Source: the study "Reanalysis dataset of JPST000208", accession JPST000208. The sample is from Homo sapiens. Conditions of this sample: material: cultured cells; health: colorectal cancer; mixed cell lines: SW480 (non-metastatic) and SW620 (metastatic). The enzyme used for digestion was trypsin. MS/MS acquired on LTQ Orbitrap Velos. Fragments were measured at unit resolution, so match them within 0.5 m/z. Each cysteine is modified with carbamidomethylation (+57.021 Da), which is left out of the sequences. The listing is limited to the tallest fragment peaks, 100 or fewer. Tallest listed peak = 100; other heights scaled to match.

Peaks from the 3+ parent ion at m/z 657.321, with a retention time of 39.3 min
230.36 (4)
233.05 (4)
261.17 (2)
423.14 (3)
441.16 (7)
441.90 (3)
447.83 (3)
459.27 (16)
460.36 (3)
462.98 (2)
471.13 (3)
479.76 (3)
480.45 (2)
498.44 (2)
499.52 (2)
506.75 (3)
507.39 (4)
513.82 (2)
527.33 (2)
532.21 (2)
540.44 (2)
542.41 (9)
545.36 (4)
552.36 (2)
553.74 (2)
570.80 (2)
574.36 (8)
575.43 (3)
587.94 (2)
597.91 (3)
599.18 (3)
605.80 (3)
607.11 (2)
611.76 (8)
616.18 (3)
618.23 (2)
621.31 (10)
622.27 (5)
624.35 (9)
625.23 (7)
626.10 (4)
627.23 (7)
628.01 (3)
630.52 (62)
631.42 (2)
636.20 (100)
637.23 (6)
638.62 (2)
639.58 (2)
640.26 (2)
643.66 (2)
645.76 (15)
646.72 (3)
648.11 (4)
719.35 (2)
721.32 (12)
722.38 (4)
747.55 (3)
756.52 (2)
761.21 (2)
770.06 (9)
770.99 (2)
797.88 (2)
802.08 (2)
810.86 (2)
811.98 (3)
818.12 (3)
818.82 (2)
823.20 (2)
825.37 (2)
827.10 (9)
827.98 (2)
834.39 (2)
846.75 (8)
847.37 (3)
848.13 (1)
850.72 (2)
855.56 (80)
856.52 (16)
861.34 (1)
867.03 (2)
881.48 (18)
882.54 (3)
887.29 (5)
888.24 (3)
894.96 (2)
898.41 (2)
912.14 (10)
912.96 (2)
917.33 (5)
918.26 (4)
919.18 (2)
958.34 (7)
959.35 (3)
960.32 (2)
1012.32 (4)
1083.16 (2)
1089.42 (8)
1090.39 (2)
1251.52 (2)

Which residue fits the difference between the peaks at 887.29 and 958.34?
A gap of 71.05 fits alanine (A), residue mass 71.04.

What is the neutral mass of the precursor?
First m/z − 1.00728, then × 3: 1968.941 Da.

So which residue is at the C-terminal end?
The residue is arginine (R).

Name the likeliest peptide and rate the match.
M(+15.99)LGNGRLEAMCFDGVKR
How sure: high

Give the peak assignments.
459.27 -> y4, 574.36 -> y5 +D, 721.32 -> y6 +F, 881.48 -> y7 +C, 1012.32 -> y8 +M, 506.75 -> y8++, 542.41 -> y9++ +A, 770.06 -> y13++, 827.10 -> y14++ +N, 855.56 -> y15++ +G, 912.14 -> y16++ +L, 887.29 -> b8, 958.34 -> b9 +A, 479.76 -> b9++, 1089.42 -> b10 +M, 545.36 -> b10++, 756.52 -> b13++ +CFD, 627.23 -> b6-H2O, 233.05 -> a2, 460.36 -> y4 iso1, 575.43 -> y5 iso1, 722.38 -> y6 iso1, 882.54 -> y7 iso1, 888.24 -> b8 iso1, 959.35 -> b9 iso1, 1090.39 -> b10 iso1

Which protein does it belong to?
Eukaryotic translation initiation factor 1A, X-chromosomal (EIF1AX, P47813), residues 41 to 57.

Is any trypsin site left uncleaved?
The enzyme failed to cut after R6 and K16, giving a count of 2.

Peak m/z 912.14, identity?
The identity of the m/z 912.14 peak is y16++: the last 16 residues (LGNGRLEAMCFDGVKR), charge 2+.

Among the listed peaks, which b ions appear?
b8, b9, b10 and b13.